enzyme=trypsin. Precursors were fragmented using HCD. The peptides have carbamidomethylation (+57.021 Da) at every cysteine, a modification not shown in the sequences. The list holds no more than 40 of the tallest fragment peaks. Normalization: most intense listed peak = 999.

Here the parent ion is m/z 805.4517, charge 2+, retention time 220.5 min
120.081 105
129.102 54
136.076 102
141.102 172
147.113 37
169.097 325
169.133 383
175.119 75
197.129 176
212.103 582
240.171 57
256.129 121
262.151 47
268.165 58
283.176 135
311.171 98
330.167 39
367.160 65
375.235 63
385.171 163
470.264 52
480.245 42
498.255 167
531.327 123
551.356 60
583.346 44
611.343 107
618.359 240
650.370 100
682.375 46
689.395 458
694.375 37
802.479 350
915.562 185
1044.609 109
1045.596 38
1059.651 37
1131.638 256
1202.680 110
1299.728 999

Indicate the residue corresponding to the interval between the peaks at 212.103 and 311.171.
For a gap of 99.068, the match is valine (V), with residue mass 99.068.

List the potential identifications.
[Carbamyl]-APVPASELLASGVLSR
Chance of being right: 99%

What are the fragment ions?
175.119  y1
262.151  y2
375.235  y3
531.327  y5
618.359  y6
689.395  y7
802.479  y8
915.562  y9
1044.609  y10
1131.638  y11
1202.680  y12
1299.728  y13
650.370  y13²⁺
212.103  b2
311.171  b3
283.176  a3
141.102  int PA-CO
169.097  int PA
169.133  int PV-CO
197.129  int PV
256.129  int PAS
268.165  int VPA
330.167  int SEL
385.171  int PASE
498.255  int PASEL
611.343  int PASELL

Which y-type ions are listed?
y1, y2, y3, y5, y6, y7, y8, y9, y10, y11, y12 and y13.